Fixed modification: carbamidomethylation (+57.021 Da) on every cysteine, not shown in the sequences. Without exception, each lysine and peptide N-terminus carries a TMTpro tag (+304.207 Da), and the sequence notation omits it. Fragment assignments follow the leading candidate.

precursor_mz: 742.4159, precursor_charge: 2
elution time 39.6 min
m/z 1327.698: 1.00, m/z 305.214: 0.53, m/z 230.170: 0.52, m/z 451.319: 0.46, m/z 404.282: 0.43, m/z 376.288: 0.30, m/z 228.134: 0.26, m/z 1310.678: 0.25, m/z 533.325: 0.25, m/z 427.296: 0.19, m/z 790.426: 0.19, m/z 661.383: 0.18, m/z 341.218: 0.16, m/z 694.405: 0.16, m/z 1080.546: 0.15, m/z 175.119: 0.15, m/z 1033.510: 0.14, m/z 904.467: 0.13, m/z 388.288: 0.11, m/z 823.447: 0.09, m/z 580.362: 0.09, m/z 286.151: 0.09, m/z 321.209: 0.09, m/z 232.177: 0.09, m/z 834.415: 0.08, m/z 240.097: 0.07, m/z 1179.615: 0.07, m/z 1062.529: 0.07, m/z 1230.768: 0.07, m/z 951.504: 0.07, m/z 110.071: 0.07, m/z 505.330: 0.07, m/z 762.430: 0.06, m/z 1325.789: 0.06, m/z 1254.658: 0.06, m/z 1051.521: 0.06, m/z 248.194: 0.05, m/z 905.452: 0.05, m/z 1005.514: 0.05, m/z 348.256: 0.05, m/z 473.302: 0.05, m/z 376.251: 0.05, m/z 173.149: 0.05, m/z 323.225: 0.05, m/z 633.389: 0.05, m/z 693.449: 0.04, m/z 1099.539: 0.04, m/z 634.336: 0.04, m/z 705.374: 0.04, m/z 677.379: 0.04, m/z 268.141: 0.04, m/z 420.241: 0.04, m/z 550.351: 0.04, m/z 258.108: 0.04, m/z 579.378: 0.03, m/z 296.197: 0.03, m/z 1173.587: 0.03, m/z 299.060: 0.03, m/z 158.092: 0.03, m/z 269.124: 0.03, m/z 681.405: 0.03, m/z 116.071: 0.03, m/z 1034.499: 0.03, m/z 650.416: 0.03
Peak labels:
305.214	whole tag
376.288	a1
404.282	b1
451.319	y1
505.330	a2
533.325	b2
580.362	y2
633.389	a3
661.383	b3
677.379	y3-NH3
694.405	y3
762.430	a4
790.426	b4
823.447	y4
904.467	b5
951.504	y5
1005.514	a6
1033.510	b6
1062.529	y6-H2O
1080.546	y6
Possible sequences:
1) VEQENEK [99%]
Calculated mass: 1482.8175 Da; Error: -0.2 ppm; Backbone bonds with an ion: 6 of 6; Taxon: Mus musculus; Residues the ladder does not order: none

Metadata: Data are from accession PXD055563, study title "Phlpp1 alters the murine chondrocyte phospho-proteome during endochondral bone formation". Sample from Mus musculus. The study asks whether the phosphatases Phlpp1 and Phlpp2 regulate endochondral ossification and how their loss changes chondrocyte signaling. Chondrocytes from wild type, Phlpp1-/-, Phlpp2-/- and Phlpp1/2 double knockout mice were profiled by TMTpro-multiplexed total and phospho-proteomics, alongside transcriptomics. Sample conditions: material: chondrocytes; extract: total protein (unenriched); fraction: 04. Enzyme used for proteolysis: trypsin. The experiment used Orbitrap Fusion Lumos as its mass spectrometer.